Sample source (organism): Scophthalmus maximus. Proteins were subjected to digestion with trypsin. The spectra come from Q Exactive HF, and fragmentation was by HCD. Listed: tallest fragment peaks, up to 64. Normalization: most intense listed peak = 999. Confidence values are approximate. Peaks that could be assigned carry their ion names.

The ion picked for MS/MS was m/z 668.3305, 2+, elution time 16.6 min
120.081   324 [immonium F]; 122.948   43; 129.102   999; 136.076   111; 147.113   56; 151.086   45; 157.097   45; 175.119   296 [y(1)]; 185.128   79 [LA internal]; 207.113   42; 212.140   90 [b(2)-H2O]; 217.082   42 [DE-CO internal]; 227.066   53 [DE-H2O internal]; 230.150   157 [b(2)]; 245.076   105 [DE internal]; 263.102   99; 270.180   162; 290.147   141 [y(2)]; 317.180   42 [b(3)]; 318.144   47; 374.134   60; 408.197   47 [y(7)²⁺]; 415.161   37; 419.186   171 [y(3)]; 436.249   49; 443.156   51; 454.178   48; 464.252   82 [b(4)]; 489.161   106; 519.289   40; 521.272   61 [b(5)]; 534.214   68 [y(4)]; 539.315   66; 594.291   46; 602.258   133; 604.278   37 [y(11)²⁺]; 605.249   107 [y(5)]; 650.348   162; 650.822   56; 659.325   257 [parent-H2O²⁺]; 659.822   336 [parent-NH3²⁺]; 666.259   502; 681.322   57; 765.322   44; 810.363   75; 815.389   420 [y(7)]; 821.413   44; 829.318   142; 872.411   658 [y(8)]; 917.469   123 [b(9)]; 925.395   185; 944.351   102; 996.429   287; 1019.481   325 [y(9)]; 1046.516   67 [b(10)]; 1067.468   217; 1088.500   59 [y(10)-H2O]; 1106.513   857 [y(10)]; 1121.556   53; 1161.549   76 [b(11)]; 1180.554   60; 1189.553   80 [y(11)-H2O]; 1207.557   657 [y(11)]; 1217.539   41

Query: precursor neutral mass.
The expression (m/z − 1.00728) × 2 evaluates to 1334.646 Da.

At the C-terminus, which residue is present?
It is arginine (R).

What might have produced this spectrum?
{"KTSFGPLADEDR": "99%"}
Probably mixed in: GVLAADESTGTMGK, 2+, precursor 668.82. Ions: y(1) 147.113, b(2) 157.097, b(3) 270.180, y(6) 594.291, y(7) 681.322, y(8) 810.363, y(9) 925.395, y(10) 996.429, y(11) 1067.468, y(12) 1180.554